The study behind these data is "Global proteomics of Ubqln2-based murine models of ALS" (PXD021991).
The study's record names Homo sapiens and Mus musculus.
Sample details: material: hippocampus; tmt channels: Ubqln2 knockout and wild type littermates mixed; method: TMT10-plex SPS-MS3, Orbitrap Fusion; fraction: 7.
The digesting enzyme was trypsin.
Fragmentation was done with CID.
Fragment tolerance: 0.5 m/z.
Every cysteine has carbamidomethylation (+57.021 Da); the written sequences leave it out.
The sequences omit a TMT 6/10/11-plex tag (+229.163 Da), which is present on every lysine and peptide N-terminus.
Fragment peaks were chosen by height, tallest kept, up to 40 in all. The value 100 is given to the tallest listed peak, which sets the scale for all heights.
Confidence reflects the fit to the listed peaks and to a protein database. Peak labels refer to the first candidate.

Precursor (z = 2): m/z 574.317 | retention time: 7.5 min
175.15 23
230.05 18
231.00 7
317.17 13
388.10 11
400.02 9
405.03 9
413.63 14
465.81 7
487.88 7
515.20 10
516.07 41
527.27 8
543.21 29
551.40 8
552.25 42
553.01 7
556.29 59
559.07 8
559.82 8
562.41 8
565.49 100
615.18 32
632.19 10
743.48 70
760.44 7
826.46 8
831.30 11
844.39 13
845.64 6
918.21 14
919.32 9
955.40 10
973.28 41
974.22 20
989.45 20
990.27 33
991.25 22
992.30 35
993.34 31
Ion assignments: 175.15: y1 | 405.03: y3 | 632.19: y5 | 760.44: y6 | 831.30: y7 | 317.17: b1 | 388.10: b2 | 516.07: b3 | 615.18: b4 | 743.48: b5 | 844.39: b6 | 973.28: b7 | 515.20: y4-H2O | 826.46: b6-H2O | 955.40: b7-H2O | 565.49: precursor-H2O^2 | 974.22: b7 13C
Best hit: SAQVQTER (0.99)
Elemental formula: C44[13C]4H83N14[15N]O17 | Calculated monoisotopic mass: 1146.6196 Da | Matched intensity: 51% | Cleavages seen: 7 of 7 | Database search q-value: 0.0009 | Protein match: Rootletin (Crocc, Q8CJ40) | Protein's organism: Mus musculus | Measured neutral mass: 1146.619 Da | Stretches of unproven order: none